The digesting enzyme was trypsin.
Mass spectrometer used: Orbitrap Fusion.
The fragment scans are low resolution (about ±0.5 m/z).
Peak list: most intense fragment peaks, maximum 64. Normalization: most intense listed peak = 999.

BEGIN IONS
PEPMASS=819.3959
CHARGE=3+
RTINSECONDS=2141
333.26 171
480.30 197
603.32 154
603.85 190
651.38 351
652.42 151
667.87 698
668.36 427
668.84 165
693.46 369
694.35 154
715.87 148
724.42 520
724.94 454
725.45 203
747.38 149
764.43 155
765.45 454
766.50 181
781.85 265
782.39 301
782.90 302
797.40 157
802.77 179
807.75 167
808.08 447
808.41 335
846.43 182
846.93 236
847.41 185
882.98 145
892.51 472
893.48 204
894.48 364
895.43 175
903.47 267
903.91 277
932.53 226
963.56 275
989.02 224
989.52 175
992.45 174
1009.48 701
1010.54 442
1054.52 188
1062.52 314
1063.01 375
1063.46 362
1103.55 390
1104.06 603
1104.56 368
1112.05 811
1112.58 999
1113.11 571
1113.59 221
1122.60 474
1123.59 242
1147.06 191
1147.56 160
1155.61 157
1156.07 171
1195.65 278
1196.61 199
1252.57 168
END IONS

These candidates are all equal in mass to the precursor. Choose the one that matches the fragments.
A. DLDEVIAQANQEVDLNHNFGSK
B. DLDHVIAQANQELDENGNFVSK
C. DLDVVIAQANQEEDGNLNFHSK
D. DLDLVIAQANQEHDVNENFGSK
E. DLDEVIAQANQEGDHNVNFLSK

Best fit: B
How many b and y ions does each candidate match? 5 for A, 24 for B, 3 for C, 6 for D and 4 for E.

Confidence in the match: very strong
Fragment ions: 1112.05 [b20^2], 1009.48 [y9], 667.87 [b12^2], 724.42 [b13^2], 1122.60 [y10], 892.51 [b8], 765.45 [y7], 1010.54 [y9 isotope], 693.46 [b6], 894.48 [y8], 651.38 [y6], 1062.52 [b19^2], 782.90 [y14^2], 963.56 [b9], 903.47 [b16^2], 781.85 [b14^2], 1123.59 [y10 isotope], 893.48 [b8 isotope], 480.30 [y4], 846.43 [b15^2], 766.50 [y7 isotope], 895.43 [y8 isotope], 992.45 [y9-17], 333.26 [y3], 1155.61 [b21^2], 764.43 [b7], 603.32 [b11^2], 694.35 [b6 isotope], 652.42 [y6 isotope], 747.38 [y13^2 or y7-18]